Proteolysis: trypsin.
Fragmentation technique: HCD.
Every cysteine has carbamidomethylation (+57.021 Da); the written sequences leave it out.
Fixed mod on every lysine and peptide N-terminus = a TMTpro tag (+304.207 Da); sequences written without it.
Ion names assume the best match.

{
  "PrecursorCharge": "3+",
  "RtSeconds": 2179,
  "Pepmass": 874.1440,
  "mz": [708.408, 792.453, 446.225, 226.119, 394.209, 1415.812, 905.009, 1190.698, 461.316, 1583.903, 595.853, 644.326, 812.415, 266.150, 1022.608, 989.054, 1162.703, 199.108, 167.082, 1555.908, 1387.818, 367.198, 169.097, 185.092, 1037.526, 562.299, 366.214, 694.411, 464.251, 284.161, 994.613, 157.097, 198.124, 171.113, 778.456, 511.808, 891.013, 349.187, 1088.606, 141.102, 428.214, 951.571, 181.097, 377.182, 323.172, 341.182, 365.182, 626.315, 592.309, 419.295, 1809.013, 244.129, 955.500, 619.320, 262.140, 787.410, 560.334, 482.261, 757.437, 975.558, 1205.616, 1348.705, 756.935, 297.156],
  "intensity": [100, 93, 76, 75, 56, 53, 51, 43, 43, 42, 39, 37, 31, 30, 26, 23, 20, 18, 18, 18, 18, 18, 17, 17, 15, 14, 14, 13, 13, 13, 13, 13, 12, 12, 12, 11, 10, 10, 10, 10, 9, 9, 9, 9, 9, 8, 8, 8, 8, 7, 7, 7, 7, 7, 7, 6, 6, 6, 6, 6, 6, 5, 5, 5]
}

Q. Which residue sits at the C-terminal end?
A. Serine (S).

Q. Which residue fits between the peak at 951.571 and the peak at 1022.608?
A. Observed 71.037, residue mass 71.037, matched to alanine (A).

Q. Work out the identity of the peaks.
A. 262.14 y3; 446.23 y5; 644.33 y7; 812.42 y9; 1037.53 y11; 1205.62 y13; 461.32 b1; 951.57 b6; 1022.61 b7; 511.81 b7(2+); 560.33 b8(2+); 1190.70 b9; 595.85 b9(2+); 1415.81 b11; 708.41 b11(2+); 756.94 b12(2+); 1583.90 b13; 792.45 b13(2+); 1809.01 b15; 905.01 b15(2+); 989.05 b17(2+); 244.13 y3-H2O; 428.21 y5-H2O; 626.32 y7-H2O; 994.61 a7; 1162.70 a9; 1387.82 a11; 1555.91 a13; 141.10 int PA-CO; 157.10 int VG; 167.08 int PS-H2O; 169.10 int PA; 171.11 int PT-CO; 181.10 int PT-H2O; 185.09 int PS; 198.12 int PQ-CO; 199.11 int PT; 226.12 int PQ; 266.15 int PPA; 284.16 int PSV; 297.16 int PAQ; 323.17 int PQP; 341.18 int PSVG; 367.20 int PAPT; 394.21 int PPAQ; 464.25 int PAPTP; 482.26 int PTPSV; 562.30 int PPPAQA; 592.31 int PQPAPT; 619.32 int PQPAPQ; 757.44 b12(2+) M+1

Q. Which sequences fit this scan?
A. RPPPAQAPAPQPAPQPAPTPSVGS (confident)

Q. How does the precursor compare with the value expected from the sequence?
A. Error in ppm: +0.3 (calculated m/z 874.1437).

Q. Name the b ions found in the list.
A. b1, b6, b7, b8, b9, b11, b12, b13, b15 and b17.

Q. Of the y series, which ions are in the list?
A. y3, y5, y7, y9, y11 and y13.